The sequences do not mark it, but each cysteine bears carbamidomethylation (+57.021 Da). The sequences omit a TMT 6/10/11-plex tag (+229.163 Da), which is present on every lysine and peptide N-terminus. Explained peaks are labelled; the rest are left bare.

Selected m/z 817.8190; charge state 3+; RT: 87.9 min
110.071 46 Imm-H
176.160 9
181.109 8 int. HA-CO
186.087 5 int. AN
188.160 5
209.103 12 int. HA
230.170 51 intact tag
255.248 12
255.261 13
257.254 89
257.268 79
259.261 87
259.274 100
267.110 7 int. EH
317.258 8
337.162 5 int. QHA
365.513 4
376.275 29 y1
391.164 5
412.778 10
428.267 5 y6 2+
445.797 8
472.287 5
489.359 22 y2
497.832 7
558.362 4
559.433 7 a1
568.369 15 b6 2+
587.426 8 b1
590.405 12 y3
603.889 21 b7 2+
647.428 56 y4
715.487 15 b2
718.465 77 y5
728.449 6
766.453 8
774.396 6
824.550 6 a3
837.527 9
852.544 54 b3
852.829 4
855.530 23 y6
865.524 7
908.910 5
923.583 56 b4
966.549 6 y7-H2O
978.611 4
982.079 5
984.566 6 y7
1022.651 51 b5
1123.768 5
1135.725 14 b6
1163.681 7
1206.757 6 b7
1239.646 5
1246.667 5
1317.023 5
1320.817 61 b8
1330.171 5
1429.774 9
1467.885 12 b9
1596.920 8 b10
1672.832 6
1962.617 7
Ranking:
  KQHAVLANFEHAGTLK - confident
PTMs: only the fixed ones | Chemical formula: C103[13C]12H186N27[15N]3O28 | Calculated mass: 2450.4366 Da | Error: -0.6 ppm | Explained intensity: 56% | Bond coverage: 15 of 15 | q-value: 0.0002 | Measured neutral mass: 2450.435 Da

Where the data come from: The sample derives from Mytilus galloprovincialis. The sample: material: oocytes; multiplexed conditions: seawater control, DMSO 1.5 M, ethylene glycol 1.5 M, each cryoprotectant with flash freezing or monitored slow freezing; fraction: 7. Protease used: trypsin. MS instrument: LTQ Orbitrap Elite.